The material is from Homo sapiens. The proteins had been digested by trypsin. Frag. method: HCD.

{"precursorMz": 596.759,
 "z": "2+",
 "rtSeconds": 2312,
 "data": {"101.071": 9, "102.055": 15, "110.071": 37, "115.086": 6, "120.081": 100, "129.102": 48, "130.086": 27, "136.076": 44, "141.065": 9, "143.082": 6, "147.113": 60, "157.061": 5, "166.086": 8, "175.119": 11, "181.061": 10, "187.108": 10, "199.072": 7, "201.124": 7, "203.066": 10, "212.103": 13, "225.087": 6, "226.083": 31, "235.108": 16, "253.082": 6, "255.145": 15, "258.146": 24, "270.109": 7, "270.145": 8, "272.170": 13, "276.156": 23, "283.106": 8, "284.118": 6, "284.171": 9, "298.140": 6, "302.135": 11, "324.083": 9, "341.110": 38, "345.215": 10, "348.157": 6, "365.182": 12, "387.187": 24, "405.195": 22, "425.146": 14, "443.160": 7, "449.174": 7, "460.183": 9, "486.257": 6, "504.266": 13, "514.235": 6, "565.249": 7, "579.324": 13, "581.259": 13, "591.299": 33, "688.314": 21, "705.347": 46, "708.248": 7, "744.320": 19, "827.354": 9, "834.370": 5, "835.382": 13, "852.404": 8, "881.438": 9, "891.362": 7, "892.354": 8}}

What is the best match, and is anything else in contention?
(pyro)-QNDFNSVEEK
Estimated confidence: secure
Close rivals: none in contention

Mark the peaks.
120.081 → Imm-F
147.113 → y1
129.102 → y1-H2O
705.347 → y6
341.110 → b3
591.299 → y5
226.083 → b2
130.086 → y1-NH3
258.146 → y2-H2O
387.187 → y3-H2O
276.156 → y2
405.195 → y3
688.314 → y6-NH3
102.055 → Imm-E
504.266 → y4
835.382 → y7-NH3
187.108 → internal SV
101.071 → Imm-Q
324.083 → b3-NH3
852.404 → y7
486.257 → y4-H2O

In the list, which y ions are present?
y1, y2, y3, y4, y5, y6 and y7.

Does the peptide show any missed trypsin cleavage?
Zero missed sites.

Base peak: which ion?
m/z 120.081 corresponds to Imm-F, i.e. the immonium ion of phenylalanine.